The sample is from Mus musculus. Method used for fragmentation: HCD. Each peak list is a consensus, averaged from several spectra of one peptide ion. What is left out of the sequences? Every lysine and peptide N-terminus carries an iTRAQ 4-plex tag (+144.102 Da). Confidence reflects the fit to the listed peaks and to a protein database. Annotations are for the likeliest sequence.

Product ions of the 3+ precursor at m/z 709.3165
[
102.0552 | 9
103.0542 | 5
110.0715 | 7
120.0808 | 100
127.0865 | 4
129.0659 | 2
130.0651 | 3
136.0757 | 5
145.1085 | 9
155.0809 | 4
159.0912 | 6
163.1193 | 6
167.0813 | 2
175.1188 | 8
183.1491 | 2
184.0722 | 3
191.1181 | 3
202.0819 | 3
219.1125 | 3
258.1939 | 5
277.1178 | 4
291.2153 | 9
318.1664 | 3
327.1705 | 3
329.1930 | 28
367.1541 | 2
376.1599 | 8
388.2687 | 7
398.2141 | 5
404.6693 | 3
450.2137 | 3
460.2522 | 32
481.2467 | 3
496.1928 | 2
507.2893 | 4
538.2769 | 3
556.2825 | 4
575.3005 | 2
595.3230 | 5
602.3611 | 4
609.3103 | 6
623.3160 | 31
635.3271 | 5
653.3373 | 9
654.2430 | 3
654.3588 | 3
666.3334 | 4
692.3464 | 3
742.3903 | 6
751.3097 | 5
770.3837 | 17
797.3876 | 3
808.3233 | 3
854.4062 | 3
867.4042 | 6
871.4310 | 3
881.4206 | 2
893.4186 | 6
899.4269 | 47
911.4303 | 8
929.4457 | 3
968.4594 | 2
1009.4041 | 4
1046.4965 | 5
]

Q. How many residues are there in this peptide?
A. The peptide has 19 residues.

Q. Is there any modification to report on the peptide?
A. Yes, it bears phosphorylation on S16.

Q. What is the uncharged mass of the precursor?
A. It is 2124.928 Da, since (m/z − 1.00728) × 3 gives that value.

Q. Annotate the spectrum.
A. 175.1188 is y1+, 329.1930 is y3+, 496.1928 is y4+, 751.3097 is y7+, 376.1599 is y7++, 404.6693 is y8++, 1009.4041 is y11+, 258.1939 is b1+, 460.2522 is b3+, 623.3160 is b4+, 770.3837 is b5+, 899.4269 is b6+, 1046.4965 is b7+, 398.2141 is y4-H3PO4+, 556.2825 is y6-H3PO4+, 653.3373 is y7-H3PO4+, 327.1705 is y7-H3PO4++, 367.1541 is y7-H2O++, 797.3876 is y9-H3PO4+, 854.4062 is y10-H3PO4+, 911.4303 is y11-H3PO4+, 881.4206 is b6-H2O+, 595.3230 is a4+, 742.3903 is a5+, 871.4310 is a6+, 127.0865 is int. GP-CO, 129.0659 is int. AG, 155.0809 is int. GP, 184.0722 is int. GGS-H2O, 191.1181 is int. FA-CO, 202.0819 is int. GGS, 219.1125 is int. FA, 277.1178 is int. FE, 102.0552 is Imm-E, 120.0808 is Imm-F, 136.0757 is Imm-Y, 145.1085 is tag ion

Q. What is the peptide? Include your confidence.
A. ISDYFEFAGGSGPGTS(+79.97)PGR
Reliability: 0.99
Other candidates: none

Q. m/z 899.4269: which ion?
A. You are looking at b6+ at m/z 899.4269, which corresponds to the first 6 residues (ISDYFE), charge 1+.